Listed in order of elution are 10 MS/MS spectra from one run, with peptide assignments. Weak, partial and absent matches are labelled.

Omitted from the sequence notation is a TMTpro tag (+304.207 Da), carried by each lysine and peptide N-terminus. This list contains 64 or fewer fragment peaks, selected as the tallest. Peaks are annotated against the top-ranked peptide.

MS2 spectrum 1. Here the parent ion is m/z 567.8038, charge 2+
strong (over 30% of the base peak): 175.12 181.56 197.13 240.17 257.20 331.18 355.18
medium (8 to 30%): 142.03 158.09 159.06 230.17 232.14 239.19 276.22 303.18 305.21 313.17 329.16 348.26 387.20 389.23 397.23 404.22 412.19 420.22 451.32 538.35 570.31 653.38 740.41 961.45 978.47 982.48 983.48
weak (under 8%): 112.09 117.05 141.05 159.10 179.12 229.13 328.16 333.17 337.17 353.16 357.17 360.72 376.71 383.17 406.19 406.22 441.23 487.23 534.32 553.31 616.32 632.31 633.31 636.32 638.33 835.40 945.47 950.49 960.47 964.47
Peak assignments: no ion series assigned
Best hit: unidentified
Precursor neutral mass: 1133.593 Da

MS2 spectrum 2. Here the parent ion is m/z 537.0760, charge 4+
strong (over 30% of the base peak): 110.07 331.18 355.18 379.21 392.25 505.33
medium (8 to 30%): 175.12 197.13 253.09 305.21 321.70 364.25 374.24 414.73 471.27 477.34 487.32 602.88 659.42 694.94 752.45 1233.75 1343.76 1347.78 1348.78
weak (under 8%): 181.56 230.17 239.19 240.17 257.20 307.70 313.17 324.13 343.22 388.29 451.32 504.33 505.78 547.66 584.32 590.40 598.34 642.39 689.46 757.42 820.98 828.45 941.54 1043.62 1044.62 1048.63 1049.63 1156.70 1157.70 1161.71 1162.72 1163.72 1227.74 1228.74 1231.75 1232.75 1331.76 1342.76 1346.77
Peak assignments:
* 451.32 = y1 +K
* 752.45 = y7^2
* 820.98 = y8^2 +H
* 547.66 = y8^3
* 392.25 = b1 +S
* 505.33 = b2 +I
* 642.39 = b3 +H
* 321.70 = b3^2
* 487.32 = b2-H2O
* 364.25 = a1
* 477.34 = a2
* 110.07 = imm(H)
* 305.21 = whole tag
Best hit: SIHSEQKLYK (prob. 0.35)
Precursor neutral mass: 2144.275 Da

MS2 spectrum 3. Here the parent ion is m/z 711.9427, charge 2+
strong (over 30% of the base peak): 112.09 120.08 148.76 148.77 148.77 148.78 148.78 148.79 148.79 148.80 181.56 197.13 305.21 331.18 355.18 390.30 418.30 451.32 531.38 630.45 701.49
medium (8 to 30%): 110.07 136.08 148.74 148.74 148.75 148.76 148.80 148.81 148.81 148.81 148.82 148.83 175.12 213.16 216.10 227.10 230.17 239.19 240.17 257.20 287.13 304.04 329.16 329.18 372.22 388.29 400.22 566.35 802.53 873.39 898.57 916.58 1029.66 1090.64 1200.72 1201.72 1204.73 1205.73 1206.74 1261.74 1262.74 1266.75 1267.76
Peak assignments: no ion series assigned
Best hit: not identified
Precursor neutral mass: 1421.871 Da

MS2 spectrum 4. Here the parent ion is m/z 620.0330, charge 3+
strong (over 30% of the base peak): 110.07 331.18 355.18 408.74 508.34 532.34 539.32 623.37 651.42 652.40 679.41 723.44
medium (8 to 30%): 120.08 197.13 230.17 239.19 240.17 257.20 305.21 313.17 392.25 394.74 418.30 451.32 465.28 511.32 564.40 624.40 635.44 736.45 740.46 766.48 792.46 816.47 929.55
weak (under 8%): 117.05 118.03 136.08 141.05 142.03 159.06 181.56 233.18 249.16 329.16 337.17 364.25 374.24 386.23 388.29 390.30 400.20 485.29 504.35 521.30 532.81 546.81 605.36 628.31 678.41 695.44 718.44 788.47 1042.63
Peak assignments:
* 451.32 = y1 +K
* 564.40 = y2 +L
* 635.44 = y3 +A
* 766.48 = y4 +M
* 1042.63 = y6 +LY
* 418.30 = b1 +L
* 532.34 = b2 +N
* 679.41 = b3 +F
* 816.47 = b4 +H
* 408.74 = b4^2
* 929.55 = b5 +L
* 465.28 = b5^2
* 546.81 = b6^2 +Y
* 390.30 = a1
* 504.35 = a2
* 651.42 = a3
* 788.47 = a4
* 110.07 = imm(H)
* 120.08 = imm(F)
* 136.08 = imm(Y)
* 305.21 = whole tag
Best hit: LNFHLYMALK (prob. 0.99)
Explained intensity: 41%
Precursor neutral mass: 1857.077 Da
Stretches of unproven order: none

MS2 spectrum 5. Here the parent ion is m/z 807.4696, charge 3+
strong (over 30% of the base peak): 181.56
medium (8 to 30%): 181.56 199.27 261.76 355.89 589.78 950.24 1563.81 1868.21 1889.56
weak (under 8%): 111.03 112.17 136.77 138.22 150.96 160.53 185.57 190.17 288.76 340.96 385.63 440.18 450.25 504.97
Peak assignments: no ion series assigned
Best hit: no peptide assigned
Precursor neutral mass: 2419.387 Da

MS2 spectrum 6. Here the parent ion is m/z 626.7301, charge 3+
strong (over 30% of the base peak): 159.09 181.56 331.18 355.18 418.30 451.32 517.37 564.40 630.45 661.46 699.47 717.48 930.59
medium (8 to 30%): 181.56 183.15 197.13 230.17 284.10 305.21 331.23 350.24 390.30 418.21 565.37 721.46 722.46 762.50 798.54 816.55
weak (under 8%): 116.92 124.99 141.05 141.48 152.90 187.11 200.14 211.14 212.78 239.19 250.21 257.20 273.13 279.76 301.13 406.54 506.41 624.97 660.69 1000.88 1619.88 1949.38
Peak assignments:
* 451.32 = y1 +K
* 564.40 = y2 +L
* 661.46 = y3 +P
* 331.23 = y3^2
* 762.50 = y4 +T
* 418.30 = b1 +I
* 517.37 = b2 +V
* 630.45 = b3 +I
* 717.48 = b4 +S
* 816.55 = b5 +V
* 930.59 = b6 +N
* 699.47 = b4-H2O
* 798.54 = b5-H2O
* 390.30 = a1
* 183.15 = int. PL-CO
* 187.11 = int. SV
* 211.14 = int. PL
* 273.13 = int. NW-CO
* 301.13 = int. NW
* 159.09 = imm(W)
* 305.21 = whole tag
Best hit: IVISVNWTPLK (prob. 0.99)
Explained intensity: 69%
Precursor neutral mass: 1877.168 Da
Stretches of unproven order: none

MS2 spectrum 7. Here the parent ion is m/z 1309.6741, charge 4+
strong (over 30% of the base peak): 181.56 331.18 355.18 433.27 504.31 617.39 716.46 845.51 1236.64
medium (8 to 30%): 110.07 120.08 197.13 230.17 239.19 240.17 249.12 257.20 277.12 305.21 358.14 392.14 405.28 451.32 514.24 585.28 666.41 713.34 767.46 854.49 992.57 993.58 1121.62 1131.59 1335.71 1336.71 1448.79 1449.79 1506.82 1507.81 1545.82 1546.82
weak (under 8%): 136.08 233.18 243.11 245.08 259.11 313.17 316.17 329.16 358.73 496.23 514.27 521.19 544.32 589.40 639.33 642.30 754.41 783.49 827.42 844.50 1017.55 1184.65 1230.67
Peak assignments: no ion series assigned
Best hit: no peptide assigned
Precursor neutral mass: 5234.667 Da

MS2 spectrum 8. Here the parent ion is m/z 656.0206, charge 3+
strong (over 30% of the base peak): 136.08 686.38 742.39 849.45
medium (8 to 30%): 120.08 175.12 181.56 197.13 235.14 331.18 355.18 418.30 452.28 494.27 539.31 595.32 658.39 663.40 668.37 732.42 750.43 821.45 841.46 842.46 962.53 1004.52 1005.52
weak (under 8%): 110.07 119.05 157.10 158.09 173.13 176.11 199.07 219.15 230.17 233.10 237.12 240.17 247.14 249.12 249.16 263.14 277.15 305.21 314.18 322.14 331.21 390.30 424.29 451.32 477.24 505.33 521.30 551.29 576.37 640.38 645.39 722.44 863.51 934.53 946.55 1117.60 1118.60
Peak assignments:
* 175.12 = y1 +R
* 331.21 = y3 +GV
* 494.27 = y4 +Y
* 595.32 = y5 +T
* 742.39 = y6 +F
* 841.46 = y7 +V
* 1004.52 = y8 +Y
* 1117.60 = y9 +L
* 452.28 = b1 +F
* 539.31 = b2 +S
* 686.38 = b3 +F
* 849.45 = b4 +Y
* 962.53 = b5 +L
* 158.09 = y1-NH3
* 314.18 = y3-NH3
* 477.24 = y4-NH3
* 521.30 = b2-H2O
* 668.37 = b3-H2O
* 424.29 = a1
* 658.39 = a3
* 821.45 = a4
* 934.53 = a5
* 157.10 = int. GV
* 219.15 = int. VF-CO
* 235.14 = int. YV-CO
* 247.14 = int. VF
* 249.12 = int. FT
* 249.16 = int. YL-CO
* 263.14 = int. YV
* 277.15 = int. YL
* 322.14 = int. TYG
* 120.08 = imm(F)
* 136.08 = imm(Y)
* 305.21 = whole tag
* 842.46 = y7 13C
Best hit: FSFYLYVFTYGVR (prob. 0.99)
Explained intensity: 72%
Precursor neutral mass: 1965.040 Da
Stretches of unproven order: G11-V12

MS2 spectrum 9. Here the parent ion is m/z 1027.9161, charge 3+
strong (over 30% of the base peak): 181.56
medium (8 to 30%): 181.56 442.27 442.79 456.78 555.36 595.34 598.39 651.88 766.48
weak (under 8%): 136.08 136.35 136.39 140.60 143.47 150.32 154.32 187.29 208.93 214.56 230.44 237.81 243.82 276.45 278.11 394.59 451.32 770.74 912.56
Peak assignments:
* 451.32 = y1 +K
* 598.39 = y2 +F
* 766.48 = y4 +PA
* 442.27 = b1 +H
* 555.36 = b2 +L
* 912.56 = b5 +PFI
* 456.78 = b5^2
* 595.34 = b7^2 +YN
* 651.88 = b8^2 +L
* 136.08 = imm(Y)
Best hit: HLPFIYNLSSISIYSYLPAFK (prob. 0.90)
Explained intensity: 37%
Precursor neutral mass: 3080.726 Da
Stretches of unproven order: P3-I5, Y6-N7, S9-L17, P18-A19

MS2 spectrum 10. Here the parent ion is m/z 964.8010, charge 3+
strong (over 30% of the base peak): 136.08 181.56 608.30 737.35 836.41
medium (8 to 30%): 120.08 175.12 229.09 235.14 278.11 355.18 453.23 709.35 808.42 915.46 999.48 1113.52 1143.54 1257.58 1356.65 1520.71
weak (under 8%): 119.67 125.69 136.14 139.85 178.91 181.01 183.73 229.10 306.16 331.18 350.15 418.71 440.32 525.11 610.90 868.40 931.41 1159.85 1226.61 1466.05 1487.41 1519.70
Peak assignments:
* 175.12 = y1 +R
* 306.16 = y2 +M
* 453.23 = y3 +F
* 915.46 = y6 +WYI
* 1143.54 = y8 +NN
* 1257.58 = y9 +N
* 1356.65 = y10 +V
* 1519.70 = y11 +Y
* 608.30 = b3 +GMD
* 737.35 = b4 +E
* 836.41 = b5 +V
* 999.48 = b6 +Y
* 1113.52 = b7 +N
* 1226.61 = b8 +L
* 709.35 = a4
* 808.42 = a5
* 229.09 = int. NN
* 278.11 = int. YN
* 350.15 = int. WY
* 120.08 = imm(F)
* 136.08 = imm(Y)
* 1520.71 = y11 13C
Best hit: GMDEVYNLFYVNNNWYIFMR (prob. 0.99)
Explained intensity: 71%
Precursor neutral mass: 2891.381 Da
Stretches of unproven order: G1-D3, W15-I17

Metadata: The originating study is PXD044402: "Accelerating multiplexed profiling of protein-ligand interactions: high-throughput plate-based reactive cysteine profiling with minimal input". The sample comes from Homo sapiens. The sample: strain: HEK293T; material: cell lysate; extract: DBIA-labelled cysteine peptides, streptavidin enrichment. Cleaved with trypsin. Fragmentation was carried out by HCD, with Orbitrap Eclipse as the instrument.